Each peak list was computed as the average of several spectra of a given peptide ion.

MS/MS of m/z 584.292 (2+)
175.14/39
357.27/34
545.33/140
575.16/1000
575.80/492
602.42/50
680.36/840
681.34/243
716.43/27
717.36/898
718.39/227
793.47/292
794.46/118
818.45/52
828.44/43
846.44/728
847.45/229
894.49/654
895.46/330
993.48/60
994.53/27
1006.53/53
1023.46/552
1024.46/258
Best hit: (+144.10)-ETIGGDEFR
Match confidence: 0.99
Close rivals: -
PTMs: an iTRAQ 4-plex tag on the N-terminus
Explained intensity: 81%
Cleavages seen: 8 of 8
Protein's organism: Arabidopsis thaliana
Stretches of unproven order: none
Peak labels: 175.14 = y_1 +R; 680.36 = y_6; 793.47 = y_7 +I; 894.49 = y_8 +T; 545.33 = b_4; 602.42 = b_5 +G; 717.36 = b_6 +D; 846.44 = b_7 +E; 993.48 = b_8 +F; 357.27 = b_2-H2O; 828.44 = b_7-H2O; 818.45 = a_7; 575.16 = parent-H2O(2+); 681.34 = y_6+i; 718.39 = b_6+i; 794.46 = y_7+i; 847.45 = b_7+i; 895.46 = y_8+i; 994.53 = b_8+i

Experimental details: Organism: Arabidopsis thaliana. Fragmentation mode: CID. MS2 resolution: low (0.5 m/z tolerance).